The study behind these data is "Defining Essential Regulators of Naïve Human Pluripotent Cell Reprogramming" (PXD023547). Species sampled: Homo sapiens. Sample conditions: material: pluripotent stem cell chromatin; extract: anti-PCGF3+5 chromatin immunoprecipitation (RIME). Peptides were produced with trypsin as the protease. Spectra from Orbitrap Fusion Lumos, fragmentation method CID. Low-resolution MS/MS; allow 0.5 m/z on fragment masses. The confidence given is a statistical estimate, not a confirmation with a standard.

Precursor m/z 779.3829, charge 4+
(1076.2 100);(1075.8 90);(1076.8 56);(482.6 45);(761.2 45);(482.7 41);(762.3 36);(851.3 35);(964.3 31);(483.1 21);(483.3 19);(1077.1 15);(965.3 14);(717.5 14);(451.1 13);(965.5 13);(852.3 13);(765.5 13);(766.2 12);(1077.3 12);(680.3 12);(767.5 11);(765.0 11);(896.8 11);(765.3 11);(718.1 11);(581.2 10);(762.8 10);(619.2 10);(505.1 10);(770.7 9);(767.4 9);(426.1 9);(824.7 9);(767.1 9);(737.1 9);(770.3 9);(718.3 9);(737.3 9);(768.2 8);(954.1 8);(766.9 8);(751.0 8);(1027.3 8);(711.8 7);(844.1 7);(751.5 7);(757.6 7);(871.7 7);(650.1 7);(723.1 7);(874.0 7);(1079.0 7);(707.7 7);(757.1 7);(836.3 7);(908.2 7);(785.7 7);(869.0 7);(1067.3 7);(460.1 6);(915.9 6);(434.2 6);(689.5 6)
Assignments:
ion	m/z
y3	434.2
b6^2	482.7
y4	505.1
b2	581.2
y5	619.2
b3	680.3
b4	737.3
y6	766.2
b5	851.3
b5 M+1	852.3
y14^2	869.0
b6	964.3
b6 M+1	965.3
y17^2	1027.3
y18^2	1076.2
Possible peptides: {"[TMTpro]-LYVGNIPFGITEEAM[Oxidation]MDFFNAQMR": "low, 55%", "[TMTpro]-LYVGNIPFGITEEAMM[Oxidation]DFFNAQMR": "low, 45%"}
Positional isomers that this scan does not fully resolve.
From protein: Splicing factor U2AF 65 kDa subunit (U2AF2, P26368)
Protein positions: 151-174
Protein's organism: Homo sapiens
Measured neutral mass: 3113.502 Da